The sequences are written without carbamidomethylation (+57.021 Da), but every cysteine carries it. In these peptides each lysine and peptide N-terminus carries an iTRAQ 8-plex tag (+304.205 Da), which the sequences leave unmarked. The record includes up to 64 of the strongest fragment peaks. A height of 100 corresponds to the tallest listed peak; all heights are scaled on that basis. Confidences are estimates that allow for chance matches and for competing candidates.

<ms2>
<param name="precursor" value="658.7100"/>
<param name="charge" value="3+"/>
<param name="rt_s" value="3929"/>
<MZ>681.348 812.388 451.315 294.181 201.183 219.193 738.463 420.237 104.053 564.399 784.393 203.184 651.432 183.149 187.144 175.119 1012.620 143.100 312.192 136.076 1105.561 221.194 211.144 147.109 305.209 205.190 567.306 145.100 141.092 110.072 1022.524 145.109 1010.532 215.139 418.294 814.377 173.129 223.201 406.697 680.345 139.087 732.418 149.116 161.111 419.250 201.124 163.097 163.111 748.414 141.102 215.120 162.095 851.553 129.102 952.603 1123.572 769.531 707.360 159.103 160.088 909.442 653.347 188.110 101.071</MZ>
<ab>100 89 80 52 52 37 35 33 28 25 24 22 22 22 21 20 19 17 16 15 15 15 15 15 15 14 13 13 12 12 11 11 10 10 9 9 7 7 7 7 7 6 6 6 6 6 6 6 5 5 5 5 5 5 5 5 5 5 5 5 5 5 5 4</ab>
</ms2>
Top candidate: DFNMPLTISSLK
Estimated probability: 99%
Modifications: only the fixed ones; Elemental formula: C75[13C]14H148N20[15N]2O25S; Bonds covered: 11 of 11; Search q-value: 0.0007; Source protein: PDZ and LIM domain protein 5 (PDLIM5, Q96HC4); Location: 23-34; Taxon: Homo sapiens; Measured neutral mass: 1973.108 Da; Order taken from the database: none
Identified fragments: imm(M) at 104.053, internal-IS-CO at 173.129, internal-PL-CO at 183.149, internal-LT-CO at 187.144, internal-IS at 201.124, internal-PL at 211.144, internal-LT at 215.139, internal-PLT-H2O at 294.181, intact tag at 305.209, internal-PLT at 312.192, b1 at 420.237, y1 at 451.315, y2 at 564.399, b2 at 567.306, y3 at 651.432, a3 at 653.347, b3 at 681.348, y4 at 738.463, a4 at 784.393, b4 at 812.388, y5 at 851.553, b5 at 909.442, y6 at 952.603, b6 at 1022.524, b7-H2O at 1105.561, b7 at 1123.572

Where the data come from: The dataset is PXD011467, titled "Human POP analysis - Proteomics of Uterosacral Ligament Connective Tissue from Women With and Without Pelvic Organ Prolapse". The sample material stems from Homo sapiens. The sample: material: uterosacral ligament connective tissue. Digestion of the proteins employed trypsin. Instrument of acquisition: Q Exactive.